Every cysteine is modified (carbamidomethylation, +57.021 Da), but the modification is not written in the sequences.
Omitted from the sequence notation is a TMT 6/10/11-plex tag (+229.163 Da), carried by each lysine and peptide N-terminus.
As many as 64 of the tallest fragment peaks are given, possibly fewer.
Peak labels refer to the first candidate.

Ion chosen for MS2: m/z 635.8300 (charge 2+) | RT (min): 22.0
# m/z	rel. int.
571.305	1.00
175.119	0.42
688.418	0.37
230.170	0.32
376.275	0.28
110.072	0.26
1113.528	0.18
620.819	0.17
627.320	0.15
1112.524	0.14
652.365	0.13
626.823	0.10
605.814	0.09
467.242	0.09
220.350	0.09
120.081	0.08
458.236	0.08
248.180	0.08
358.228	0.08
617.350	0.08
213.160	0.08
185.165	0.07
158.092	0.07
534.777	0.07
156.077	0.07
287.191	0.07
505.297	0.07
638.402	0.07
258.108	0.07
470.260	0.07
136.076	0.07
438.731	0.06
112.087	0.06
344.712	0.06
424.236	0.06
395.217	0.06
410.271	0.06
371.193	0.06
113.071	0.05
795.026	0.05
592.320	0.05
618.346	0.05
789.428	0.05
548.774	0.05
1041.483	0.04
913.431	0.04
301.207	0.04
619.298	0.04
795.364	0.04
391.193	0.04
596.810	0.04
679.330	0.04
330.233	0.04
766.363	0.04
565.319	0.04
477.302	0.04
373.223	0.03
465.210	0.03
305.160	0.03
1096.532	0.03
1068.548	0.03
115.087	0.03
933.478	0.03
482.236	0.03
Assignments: 175.119: y1 | 482.236: y4 | 619.298: y5 | 766.363: y6 | 913.431: y7 | 287.191: b1 | 358.228: b2 | 505.297: b3 | 652.365: b4 | 789.428: b5 | 395.217: b5(2+) | 438.731: b6(2+) | 933.478: b7 | 467.242: b7(2+) | 1096.532: b8 | 548.774: b8(2+) | 158.092: y1-17 | 465.210: y4-17 | 458.236: b7-18(2+) | 330.233: a2 | 477.302: a3 | 1068.548: a8 | 626.823: parent-18(2+) | 627.320: parent-17(2+) | 110.072: H immonium | 112.087: R-17 immonium | 120.081: F immonium | 136.076: Y immonium | 230.170: intact tag
Best candidate: GAFFHSGYR 99%
Mods: only the fixed ones
Chemical formula: C57[13C]4H84N15[15N]O14
Calculated monoisotopic mass: 1269.6457 Da
Precursor mass error: -0.2 ppm
Backbone bonds with an ion: 8 of 8
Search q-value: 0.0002
Precursor neutral mass: 1269.645 Da
Stretches of unproven order: none

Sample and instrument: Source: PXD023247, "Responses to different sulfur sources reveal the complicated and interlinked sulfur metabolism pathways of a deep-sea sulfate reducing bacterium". This sample is of Oceanidesulfovibrio marinus origin. Proteolysis: trypsin. Tandem mass spectra were obtained on Q Exactive Plus by means of HCD fragmentation.